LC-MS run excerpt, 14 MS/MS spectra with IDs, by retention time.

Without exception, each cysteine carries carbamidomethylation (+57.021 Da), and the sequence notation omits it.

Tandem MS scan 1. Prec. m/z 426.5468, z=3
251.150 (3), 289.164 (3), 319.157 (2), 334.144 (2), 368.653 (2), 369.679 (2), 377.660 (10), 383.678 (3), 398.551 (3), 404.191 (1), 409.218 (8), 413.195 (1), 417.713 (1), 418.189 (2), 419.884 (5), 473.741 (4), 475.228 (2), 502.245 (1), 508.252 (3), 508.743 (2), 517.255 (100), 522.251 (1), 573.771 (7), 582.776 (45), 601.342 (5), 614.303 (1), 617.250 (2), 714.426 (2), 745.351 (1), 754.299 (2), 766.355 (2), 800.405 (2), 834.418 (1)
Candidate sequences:
#1 LMSESVRGEGGR 0.99
Molecular formula: C50H88N18O19S
Theoretical neutral mass: 1276.6194 Da
Precursor error: -0.6 ppm
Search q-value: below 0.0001
Source protein: succinate dehydrogenase (sdhA, Q1D6J1)
Annotated peaks: y3 = 289.164, y8++ = 409.218, y9++ = 473.741, y5 = 475.228, y10-H2O++ = 508.252, y10-NH3++ = 508.743, y10++ = 517.255, y11-H2O++ = 573.771, y11++ = 582.776, y6-NH3 = 614.303, y8-NH3 = 800.405

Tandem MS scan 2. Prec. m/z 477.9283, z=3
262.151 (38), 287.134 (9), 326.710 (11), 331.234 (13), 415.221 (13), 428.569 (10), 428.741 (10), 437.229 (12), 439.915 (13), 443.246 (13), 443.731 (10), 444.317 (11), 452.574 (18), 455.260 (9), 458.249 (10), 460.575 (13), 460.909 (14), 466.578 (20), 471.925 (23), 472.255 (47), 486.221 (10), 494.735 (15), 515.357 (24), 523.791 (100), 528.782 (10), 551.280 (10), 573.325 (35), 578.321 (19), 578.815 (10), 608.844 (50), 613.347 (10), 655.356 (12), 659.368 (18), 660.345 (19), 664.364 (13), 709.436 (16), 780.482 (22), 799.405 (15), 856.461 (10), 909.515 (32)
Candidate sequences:
#1 NTAVHEAGHALLAK 0.99
Molecular formula: C62H102N20O19
Theoretical neutral mass: 1430.7630 Da
Precursor error: +0.0 ppm
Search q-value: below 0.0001
Source protein: ATP-dependent zinc metalloprotease FtsH (ftsH, Q1D491)
Annotated peaks: b3 = 287.134, y6++ = 326.710, y3 = 331.234, y13+++ = 439.915, y4 = 444.317, y9++ = 455.260, p-H2O+++ = 471.925, p-NH3+++ = 472.255, b10-NH3++ = 486.221, b10++ = 494.735, y5 = 515.357, y10++ = 523.791, b11++ = 551.280, y11++ = 573.325, y12++ = 608.844, y13++ = 659.368, y7 = 709.436, y9 = 909.515

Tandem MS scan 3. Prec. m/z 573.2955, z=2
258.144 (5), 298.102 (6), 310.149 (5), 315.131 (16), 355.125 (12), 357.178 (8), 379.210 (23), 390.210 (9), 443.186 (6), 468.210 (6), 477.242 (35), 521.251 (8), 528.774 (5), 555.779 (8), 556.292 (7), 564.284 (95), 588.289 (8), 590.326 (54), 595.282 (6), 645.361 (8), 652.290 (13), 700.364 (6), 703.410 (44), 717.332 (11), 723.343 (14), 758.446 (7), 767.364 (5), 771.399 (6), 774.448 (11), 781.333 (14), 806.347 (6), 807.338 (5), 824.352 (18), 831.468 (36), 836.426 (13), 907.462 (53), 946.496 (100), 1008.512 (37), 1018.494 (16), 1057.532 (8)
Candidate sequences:
#1 AQDGAILSSQR 0.90
Molecular formula: C46H80N16O18
Theoretical neutral mass: 1144.5836 Da
Precursor error: -6.3 ppm
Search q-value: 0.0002
Source protein: histidine kinase (MXAN_0195, Q1DFU6)
Annotated peaks: b3-NH3 = 298.102, b3 = 315.131, b4-NH3 = 355.125, internal DGAI = 357.178, y3 = 390.210, b5 = 443.186, y4 = 477.242, y10-H2O++ = 528.774, y5 = 590.326, y6 = 703.410, y7 = 774.448, y8 = 831.468, y9 = 946.496, y10-NH3 = 1057.532
Probable second peptide in the scan: VGNHDETAIEMM(ox)QAR, charge 3, m/z 573.26; its peaks: y4 = 521.251, y5 = 652.290, y6 = 781.333, b8 = 824.352

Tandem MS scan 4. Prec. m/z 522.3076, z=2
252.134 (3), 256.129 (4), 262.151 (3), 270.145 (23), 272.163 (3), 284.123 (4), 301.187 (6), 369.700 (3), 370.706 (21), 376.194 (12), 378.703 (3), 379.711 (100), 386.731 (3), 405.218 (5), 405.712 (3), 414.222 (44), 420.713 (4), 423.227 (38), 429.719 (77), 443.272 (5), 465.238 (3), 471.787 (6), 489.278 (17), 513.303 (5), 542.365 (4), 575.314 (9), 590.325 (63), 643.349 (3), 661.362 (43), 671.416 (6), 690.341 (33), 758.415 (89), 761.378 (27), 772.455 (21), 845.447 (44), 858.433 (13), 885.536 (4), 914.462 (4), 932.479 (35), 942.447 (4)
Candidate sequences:
#1 TGLTELKGPK 0.90
Molecular formula: C46H82N12O15
Theoretical neutral mass: 1042.6023 Da
Precursor error: -1.5 ppm
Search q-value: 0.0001
Source protein: Uncharacterized protein (MXAN_2433, Q1D9M0)
Annotated peaks: b3 = 272.163, y3 = 301.187, y7++ = 386.731, y8++ = 443.272, y9++ = 471.787, p-H2O++ = 513.303, y5 = 542.365, y6 = 671.416, y7 = 772.455, y8 = 885.536
Probable second peptide in the scan: LSSPATLNSR, charge 2, m/z 523.28; its peaks: y2 = 262.151, y3 = 376.194, y4 = 489.278, y5 = 590.325, y6 = 661.362, y7 = 758.415, y8 = 845.447, y9 = 932.479

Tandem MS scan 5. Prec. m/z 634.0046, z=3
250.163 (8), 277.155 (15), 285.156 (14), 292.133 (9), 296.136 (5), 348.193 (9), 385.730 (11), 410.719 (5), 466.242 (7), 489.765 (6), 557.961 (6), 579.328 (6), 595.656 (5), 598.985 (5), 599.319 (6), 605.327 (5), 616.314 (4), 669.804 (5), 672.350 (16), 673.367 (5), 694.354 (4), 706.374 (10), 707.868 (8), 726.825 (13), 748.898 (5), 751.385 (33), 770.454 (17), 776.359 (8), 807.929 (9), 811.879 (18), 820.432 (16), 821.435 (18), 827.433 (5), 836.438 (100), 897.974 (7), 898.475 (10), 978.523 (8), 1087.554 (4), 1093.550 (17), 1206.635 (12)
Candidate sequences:
#1 NIGISAHIDSGKTTLSER selected as M+1 0.90
Molecular formula: C79H135N25O29
Theoretical neutral mass: 1897.9858 Da
Annotated peaks: b3 = 285.156, internal SAH = 296.136, y9++ = 489.765, y16+++ = 557.961, y17+++ = 595.656, y5 = 605.327, y12++ = 672.350, y6 = 706.374, y13++ = 707.868, y14++ = 751.385, y15++ = 807.929, y16-H2O++ = 827.433, y16++ = 836.438, y9 = 978.523, y10 = 1093.550, y11 = 1206.635

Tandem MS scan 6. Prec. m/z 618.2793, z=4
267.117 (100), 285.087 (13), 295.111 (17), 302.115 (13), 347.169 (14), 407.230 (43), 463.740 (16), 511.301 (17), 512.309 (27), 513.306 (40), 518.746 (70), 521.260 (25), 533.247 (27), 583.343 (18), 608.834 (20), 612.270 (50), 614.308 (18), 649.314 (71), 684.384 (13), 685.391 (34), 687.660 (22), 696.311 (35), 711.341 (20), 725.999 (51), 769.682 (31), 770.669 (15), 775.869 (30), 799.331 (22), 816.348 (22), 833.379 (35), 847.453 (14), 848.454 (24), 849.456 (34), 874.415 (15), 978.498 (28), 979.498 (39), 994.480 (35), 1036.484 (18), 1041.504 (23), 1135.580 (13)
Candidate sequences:
#1 YMDDPTKDNYSVDNYKNYPK 0.90
Molecular formula: C109H156N26O38S
Theoretical neutral mass: 2469.0795 Da
Precursor error: +3.5 ppm
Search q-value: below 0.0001
Source protein: Peptidase, M4 (Thermolysin) family (MXAN_2754, Q1D8Q2)
Annotated peaks: a2 = 267.117, b2 = 295.111, y3 = 407.230, y7++ = 463.740, y8++ = 521.260, y10++ = 614.308, y16+++ = 649.314, y17+++ = 687.660, y18+++ = 725.999, y19+++ = 769.682, y14++ = 874.415, y8 = 1041.504

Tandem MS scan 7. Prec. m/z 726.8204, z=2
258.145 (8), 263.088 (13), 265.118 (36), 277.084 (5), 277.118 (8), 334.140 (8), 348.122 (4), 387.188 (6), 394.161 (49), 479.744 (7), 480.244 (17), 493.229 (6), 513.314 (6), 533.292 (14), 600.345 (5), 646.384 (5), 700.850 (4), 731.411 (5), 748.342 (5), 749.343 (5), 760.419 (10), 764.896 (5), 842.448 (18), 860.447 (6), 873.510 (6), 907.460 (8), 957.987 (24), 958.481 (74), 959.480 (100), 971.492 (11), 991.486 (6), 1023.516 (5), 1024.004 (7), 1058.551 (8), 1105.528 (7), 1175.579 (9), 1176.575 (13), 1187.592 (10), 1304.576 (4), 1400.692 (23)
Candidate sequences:
#1 M(ox)EANMESLENLR 0.90
Molecular formula: C57H97N17O23S2
Theoretical neutral mass: 1451.6385 Da
Precursor error: -8.4 ppm
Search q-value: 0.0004
Source protein: Mutual gliding-motility protein MglA (mglA, Q1DB04)
Annotated peaks: b2 = 277.084, b3 = 348.122, y6 = 731.411, y7-H2O = 842.448, y7 = 860.447, y8 = 991.486, y9 = 1105.528, y10 = 1176.575

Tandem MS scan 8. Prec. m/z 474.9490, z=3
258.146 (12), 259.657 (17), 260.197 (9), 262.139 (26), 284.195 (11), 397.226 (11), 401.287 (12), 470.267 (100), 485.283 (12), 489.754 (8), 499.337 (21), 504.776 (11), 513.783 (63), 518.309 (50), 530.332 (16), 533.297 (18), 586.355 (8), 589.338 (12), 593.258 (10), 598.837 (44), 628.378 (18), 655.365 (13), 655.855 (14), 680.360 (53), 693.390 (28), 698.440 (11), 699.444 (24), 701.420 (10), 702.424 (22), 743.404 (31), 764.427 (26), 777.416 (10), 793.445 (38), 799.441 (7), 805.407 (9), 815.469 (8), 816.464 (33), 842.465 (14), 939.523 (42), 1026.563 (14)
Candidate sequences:
#1 LLGLSPVDEPVKR 0.99
Molecular formula: C64H111N17O19
Theoretical neutral mass: 1421.8242 Da
Precursor error: +0.7 ppm
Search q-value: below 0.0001
Source protein: Leucine--tRNA ligase (leuS, Q1D366)
Annotated peaks: internal GLS = 258.146, b3 = 284.195, y8++ = 470.267, y4 = 499.337, y9-H2O++ = 504.776, y9++ = 513.783, y11++ = 598.837, y5 = 628.378, y12++ = 655.365, y6 = 743.404, y7 = 842.465, y8 = 939.523, y9 = 1026.563

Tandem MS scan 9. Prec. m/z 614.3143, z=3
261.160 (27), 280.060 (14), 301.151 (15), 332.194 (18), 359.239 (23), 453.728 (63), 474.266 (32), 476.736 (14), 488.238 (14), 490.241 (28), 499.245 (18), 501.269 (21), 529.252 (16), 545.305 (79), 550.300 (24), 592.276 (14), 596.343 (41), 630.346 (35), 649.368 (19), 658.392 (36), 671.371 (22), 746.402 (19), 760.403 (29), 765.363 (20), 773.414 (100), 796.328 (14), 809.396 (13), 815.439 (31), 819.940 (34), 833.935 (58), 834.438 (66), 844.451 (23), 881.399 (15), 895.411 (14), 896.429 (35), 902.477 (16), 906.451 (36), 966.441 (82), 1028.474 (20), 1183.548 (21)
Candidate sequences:
#1 VLNHFGGGNTADIADAIR 0.90
Molecular formula: C79H125N25O26
Theoretical neutral mass: 1839.9228 Da
Precursor error: -0.9 ppm
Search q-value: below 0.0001
Source protein: Peptidase, S8A (Subtilisin) subfamily (MXAN_3285, Q1D789)
Annotated peaks: y3 = 359.239, y4 = 474.266, b10-H2O++ = 490.241, b10++ = 499.245, y5 = 545.305, b12++ = 592.276, y6 = 658.392, b8-NH3 = 765.363, y7 = 773.414, y8 = 844.451, b9 = 896.429, b12 = 1183.548

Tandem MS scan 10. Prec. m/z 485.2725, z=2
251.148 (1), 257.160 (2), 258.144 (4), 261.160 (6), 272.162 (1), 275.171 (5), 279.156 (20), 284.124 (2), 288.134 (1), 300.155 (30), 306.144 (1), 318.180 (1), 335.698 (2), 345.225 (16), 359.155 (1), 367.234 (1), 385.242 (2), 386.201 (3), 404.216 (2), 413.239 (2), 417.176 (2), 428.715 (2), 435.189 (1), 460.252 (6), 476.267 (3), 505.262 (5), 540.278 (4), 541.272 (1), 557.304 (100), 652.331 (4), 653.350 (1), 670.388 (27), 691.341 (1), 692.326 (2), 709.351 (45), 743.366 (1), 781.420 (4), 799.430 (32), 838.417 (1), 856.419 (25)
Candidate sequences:
#1 GLELPDAVR 0.99
Molecular formula: C42H72N12O14
Theoretical neutral mass: 968.5291 Da
Precursor error: +1.4 ppm
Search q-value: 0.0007
Source protein: Glutamine--fructose-6-phosphate aminotransferase [isomerizing] (glmS, A0AAE6FX39)
Annotated peaks: y2-NH3 = 257.160, a3 = 272.162, y5++ = 279.156, internal PDA = 284.124, b3 = 300.155, y6++ = 335.698, y3 = 345.225, a4 = 385.242, b4 = 413.239, y4 = 460.252, p-H2O++ = 476.267, y5-NH3 = 540.278, y5 = 557.304, y6 = 670.388, y7-H2O = 781.420, y7 = 799.430
Probable second peptide in the scan: IFGFTEQK, charge 2, m/z 485.25; its peaks: b2 = 261.160, y2 = 275.171, b3 = 318.180, y3 = 404.216, y4 = 505.262, y5 = 652.331, y6 = 709.351, y7 = 856.419

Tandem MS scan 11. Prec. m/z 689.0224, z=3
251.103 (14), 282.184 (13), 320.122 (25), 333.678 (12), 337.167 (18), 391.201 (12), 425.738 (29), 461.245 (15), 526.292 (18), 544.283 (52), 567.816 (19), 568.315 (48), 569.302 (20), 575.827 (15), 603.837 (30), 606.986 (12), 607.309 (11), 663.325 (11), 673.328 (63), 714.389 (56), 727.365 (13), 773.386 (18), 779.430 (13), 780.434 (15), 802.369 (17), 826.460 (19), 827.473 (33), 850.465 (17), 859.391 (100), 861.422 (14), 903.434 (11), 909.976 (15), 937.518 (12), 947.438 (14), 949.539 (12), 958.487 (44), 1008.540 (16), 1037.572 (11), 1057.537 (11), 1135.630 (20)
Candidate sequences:
#1 SAPETAGLPIAVVGEPDNATR 0.90
Molecular formula: C88H145N25O32
Theoretical neutral mass: 2064.0487 Da
Precursor error: -1.6 ppm
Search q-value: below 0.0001
Source protein: GSPII_E domain/HD domain/response regulator (MXAN_2807, Q1D8J9)
Annotated peaks: internal PIA = 282.184, y6++ = 337.167, y4 = 461.245, y6 = 673.328, b8 = 727.365, y7 = 802.369, y8 = 859.391, b11 = 1008.540, y10 = 1057.537

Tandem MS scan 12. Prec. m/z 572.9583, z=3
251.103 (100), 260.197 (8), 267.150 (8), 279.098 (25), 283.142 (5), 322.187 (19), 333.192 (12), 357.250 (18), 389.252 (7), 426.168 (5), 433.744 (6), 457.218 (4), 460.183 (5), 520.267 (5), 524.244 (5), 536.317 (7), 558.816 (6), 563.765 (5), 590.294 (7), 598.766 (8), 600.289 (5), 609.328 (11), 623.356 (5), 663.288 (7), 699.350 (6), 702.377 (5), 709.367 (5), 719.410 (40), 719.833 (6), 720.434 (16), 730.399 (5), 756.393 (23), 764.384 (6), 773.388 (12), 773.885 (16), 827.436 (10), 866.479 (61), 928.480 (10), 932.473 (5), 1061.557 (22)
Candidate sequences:
#1 LGNYAAAQTAFGEYLK 0.90
Molecular formula: C79H117N19O24
Theoretical neutral mass: 1715.8519 Da
Precursor error: +0.7 ppm
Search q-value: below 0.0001
Source protein: Uncharacterized protein (MXAN_3767, Q1D5X4)
Annotated peaks: y2 = 260.197, b3-H2O = 267.150, y9-NH3++ = 520.267, b6 = 590.294, y5 = 609.328, y6 = 756.393, y14++ = 773.885, y7 = 827.436, y8 = 928.480
Probable second peptide in the scan: DYFFNTPLK, charge 2, m/z 572.79; its peaks: b2 = 279.098, y3 = 357.250, b3 = 426.168, y6 = 719.410, y7 = 866.479

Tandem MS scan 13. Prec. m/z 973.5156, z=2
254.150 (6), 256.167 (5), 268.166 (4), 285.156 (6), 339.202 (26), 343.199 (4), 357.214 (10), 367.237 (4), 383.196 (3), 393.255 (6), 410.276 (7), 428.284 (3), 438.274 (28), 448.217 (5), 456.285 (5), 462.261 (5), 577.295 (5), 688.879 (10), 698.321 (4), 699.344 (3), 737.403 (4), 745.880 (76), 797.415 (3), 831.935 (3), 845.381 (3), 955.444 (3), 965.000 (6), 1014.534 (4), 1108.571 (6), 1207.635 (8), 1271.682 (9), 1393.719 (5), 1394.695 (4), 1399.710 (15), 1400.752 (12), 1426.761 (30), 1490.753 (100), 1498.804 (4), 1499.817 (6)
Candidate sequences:
#1 ALATVPGEVM(ox)GTLLDVTSR 0.90
Molecular formula: C83H144N22O29S
Theoretical neutral mass: 1945.0190 Da
Precursor error: -1.2 ppm
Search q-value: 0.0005
Source protein: histidine kinase (MXAN_0612, Q1DEP3)
Annotated peaks: internal VPG = 254.150, b3 = 256.167, b4-H2O = 339.202, b4 = 357.214, internal VPGE = 383.196, b5-H2O = 438.274, b5 = 456.285, y4 = 462.261, y5 = 577.295, y14++ = 745.880, p-NH3++ = 965.000, y10 = 1108.571, y11 = 1207.635, y13 = 1393.719, y14-CH4SO = 1426.761, y14 = 1490.753

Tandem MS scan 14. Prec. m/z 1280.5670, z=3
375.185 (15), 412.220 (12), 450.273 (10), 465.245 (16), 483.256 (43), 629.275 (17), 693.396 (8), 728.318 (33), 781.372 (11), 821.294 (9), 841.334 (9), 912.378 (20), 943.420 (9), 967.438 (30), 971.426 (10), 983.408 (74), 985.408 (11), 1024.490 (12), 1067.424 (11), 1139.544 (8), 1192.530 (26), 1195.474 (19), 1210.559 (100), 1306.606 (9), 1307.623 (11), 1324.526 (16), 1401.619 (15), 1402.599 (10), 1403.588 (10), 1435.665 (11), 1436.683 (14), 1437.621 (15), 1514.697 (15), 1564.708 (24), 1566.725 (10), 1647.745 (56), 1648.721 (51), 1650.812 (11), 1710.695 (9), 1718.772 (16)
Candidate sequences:
#1 TAAPAAPLSEDGEPPCPACGTAAPLLEGACSDCGLQLD 0.90
Molecular formula: C158H251N43O60S4
Theoretical neutral mass: 3838.6794 Da
Precursor error: -0.1 ppm
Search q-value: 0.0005
Source protein: Uncharacterized protein (MXAN_6649, Q1CXV7)
Annotated peaks: y3 = 375.185, b5 = 412.220, internal PAAPL = 450.273, b6-H2O = 465.245, b6 = 483.256, b8 = 693.396, b11 = 1024.490, y9 = 1067.424, b13-H2O = 1192.530, y11 = 1195.474, b13 = 1210.559, b14 = 1307.623, y12 = 1324.526, y13 = 1437.621, b16 = 1564.708, y15 = 1647.745, y16 = 1718.772

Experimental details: Sampled organism(s): Myxococcus xanthus DK 1622. Recorded for this sample: strain: DK1622 background; material: cells. Enzyme used for proteolysis: trypsin. Spectra were recorded on Orbitrap Exploris 480 using HCD fragmentation.